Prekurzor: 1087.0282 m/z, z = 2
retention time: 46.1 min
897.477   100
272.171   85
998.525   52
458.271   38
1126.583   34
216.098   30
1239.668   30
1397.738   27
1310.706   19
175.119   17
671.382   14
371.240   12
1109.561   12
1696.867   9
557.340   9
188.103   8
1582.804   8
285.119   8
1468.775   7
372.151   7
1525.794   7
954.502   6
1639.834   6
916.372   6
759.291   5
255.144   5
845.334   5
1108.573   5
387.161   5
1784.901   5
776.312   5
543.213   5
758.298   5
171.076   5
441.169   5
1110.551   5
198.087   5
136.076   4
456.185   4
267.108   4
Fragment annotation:
175.119 y1
188.103 a2
198.087 b2-H2O
216.098 b2
255.144 y2-NH3
272.171 y2
285.119 b3-H2O
371.240 y3
372.151 b4-H2O
458.271 y4
557.340 y5
671.382 y6
758.298 b10-H2O
759.291 b10-NH3
776.312 b10
845.334 b11-H2O
897.477 y8
916.372 b12-H2O
998.525 y9
1108.573 y10-H2O
1109.561 y10-NH3
1126.583 y10
1239.668 y11
1310.706 y12
1397.738 y13
1468.775 y14
1525.794 y15
1582.804 y16
1639.834 y17
1696.867 y18
Suggested sequence: NTSSSGGGGASALQTPENVSVPR [99%]
Modified residues: none | Chemical formula: C87H145N29O36 | Mass error: +0.5 ppm | Intensity explained: 92% | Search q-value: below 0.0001 | Protein: Proteasomal ubiquitin receptor ADRM1 homolog (Rpn13, Q7K2G1) | Protein positions: 182-204 | Neutral mass: 2172.042 Da

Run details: Organism(s): Drosophila melanogaster. Digestion enzyme: trypsin. Which instrument and fragmentation? Q Exactive and HCD.